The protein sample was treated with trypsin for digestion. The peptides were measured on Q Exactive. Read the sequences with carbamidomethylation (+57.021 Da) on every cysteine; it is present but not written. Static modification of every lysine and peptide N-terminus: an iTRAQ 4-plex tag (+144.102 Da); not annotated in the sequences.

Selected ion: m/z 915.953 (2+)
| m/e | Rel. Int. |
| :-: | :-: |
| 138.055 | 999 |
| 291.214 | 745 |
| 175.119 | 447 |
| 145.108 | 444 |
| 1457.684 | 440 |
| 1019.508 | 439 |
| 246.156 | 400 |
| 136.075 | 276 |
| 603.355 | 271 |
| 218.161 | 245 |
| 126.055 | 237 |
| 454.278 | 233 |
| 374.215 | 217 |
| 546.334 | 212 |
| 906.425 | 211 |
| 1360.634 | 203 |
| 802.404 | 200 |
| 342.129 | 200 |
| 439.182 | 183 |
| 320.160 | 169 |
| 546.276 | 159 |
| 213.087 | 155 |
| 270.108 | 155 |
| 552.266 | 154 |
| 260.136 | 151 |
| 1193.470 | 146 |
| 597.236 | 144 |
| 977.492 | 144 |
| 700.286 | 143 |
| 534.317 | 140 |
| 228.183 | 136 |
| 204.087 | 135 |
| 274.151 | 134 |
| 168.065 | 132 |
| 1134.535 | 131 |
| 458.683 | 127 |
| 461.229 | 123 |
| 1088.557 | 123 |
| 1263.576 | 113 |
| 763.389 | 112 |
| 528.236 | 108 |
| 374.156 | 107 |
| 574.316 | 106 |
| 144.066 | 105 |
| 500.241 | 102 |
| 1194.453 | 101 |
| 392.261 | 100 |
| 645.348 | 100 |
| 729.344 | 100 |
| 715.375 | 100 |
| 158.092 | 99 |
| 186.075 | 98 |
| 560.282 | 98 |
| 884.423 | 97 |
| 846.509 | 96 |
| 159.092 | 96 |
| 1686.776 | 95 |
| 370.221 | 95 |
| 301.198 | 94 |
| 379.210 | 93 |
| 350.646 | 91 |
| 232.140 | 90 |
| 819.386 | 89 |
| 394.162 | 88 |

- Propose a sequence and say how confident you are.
  TQPPEDISCIAWNR
Chance of being right: 99%

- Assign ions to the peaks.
  175.119 y_1 | 546.276 y_4 | 819.386 y_6 | 906.425 y_7 | 1019.508 y_8 | 1134.535 y_9 | 1263.576 y_10 | 1360.634 y_11 | 1457.684 y_12 | 729.344 y_12²⁺ | 246.156 b_1 | 374.215 b_2 | 158.092 y_1-NH3 | 218.161 a_1 | 342.129 PED internal | 439.182 PPED internal | 552.266 PPEDI internal | 159.092 W immonium | 145.108 intact tag

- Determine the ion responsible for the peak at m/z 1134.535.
  The identity of the m/z 1134.535 peak is y_9: the last 9 residues (DISCIAWNR), charge 1+.

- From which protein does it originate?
  Protein transport protein Sec31A (Sec31a, Q3UPL0), residues 165 to 178.

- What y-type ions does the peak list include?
  y1, y4, y6, y7, y8, y9, y10, y11 and y12.